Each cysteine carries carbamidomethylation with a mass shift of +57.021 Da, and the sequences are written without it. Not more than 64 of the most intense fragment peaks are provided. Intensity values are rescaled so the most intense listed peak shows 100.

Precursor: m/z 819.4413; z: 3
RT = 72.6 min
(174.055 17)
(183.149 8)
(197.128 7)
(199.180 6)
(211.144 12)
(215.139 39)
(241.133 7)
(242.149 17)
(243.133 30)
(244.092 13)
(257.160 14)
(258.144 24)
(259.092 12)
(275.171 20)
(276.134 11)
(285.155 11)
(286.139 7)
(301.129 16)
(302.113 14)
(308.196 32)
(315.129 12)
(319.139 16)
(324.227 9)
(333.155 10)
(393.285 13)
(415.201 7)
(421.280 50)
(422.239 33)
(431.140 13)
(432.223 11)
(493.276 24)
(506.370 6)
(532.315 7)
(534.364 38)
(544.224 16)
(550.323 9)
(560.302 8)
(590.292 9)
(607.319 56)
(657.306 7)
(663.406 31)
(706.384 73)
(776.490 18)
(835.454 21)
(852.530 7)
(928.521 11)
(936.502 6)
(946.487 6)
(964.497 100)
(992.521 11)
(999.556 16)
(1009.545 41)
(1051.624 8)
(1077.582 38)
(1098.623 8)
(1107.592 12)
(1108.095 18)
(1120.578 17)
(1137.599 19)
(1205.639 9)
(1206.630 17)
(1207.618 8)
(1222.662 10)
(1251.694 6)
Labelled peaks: int PL-CO = 183.15; int PL = 211.14; a2 = 215.14; int IQ = 242.15; b2 = 243.13; y2-H2O = 257.16; y2-NH3 = 258.14; int EE = 259.09; y2 = 275.17; int FQ = 276.13; int VNA = 285.16; int IGD = 286.14; int PPL = 308.20; int QW(+3.99) = 319.14; int PLI = 324.23; int NAF = 333.16; int PPLI = 421.28; y3 = 422.24; int GDEE = 431.14; int IQW(+3.99) = 432.22; y4 = 493.28; b5-H2O = 532.32; int PPLII = 534.36; b5 = 550.32; y5-NH3 = 590.29; y5 = 607.32; b6 = 663.41; y6 = 706.38; b7 = 776.49; y8-NH3 = 992.52; y8 = 1009.55; b10 = 1077.58; y19^2+ = 1107.59; y19^2+ 13C = 1108.10; y9-NH3 = 1120.58; y9 = 1137.60; b11 = 1206.63
Best hit: IEPPLIIGDEEIQW(+3.99)LVNAFQK, 0.90
Calculated monoisotopic mass: 2455.2999 Da
Precursor mass error: +0.9 ppm
Observed mass: 2455.302 Da
Stretches of unproven order: I1-E2, P3-L5, G8-E10, W14-L15, Q20-K21

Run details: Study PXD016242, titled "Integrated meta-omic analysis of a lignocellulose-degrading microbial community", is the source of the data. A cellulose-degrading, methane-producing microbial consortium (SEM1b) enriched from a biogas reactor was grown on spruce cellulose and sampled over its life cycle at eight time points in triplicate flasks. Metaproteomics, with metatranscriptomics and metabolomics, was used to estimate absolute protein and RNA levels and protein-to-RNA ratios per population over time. Conditions of this sample: organism: SEM1b microbial consortium (Ruminiclostridium thermocellum, Coprothermobacter proteolyticus, Methanothermobacter thermautotrophicus and others); material: cells from culture; medium: spruce cellulose medium; time: 18 h. Proteins were proteolysed with trypsin. Mass spectrometer Q Exactive, fragmentation HCD.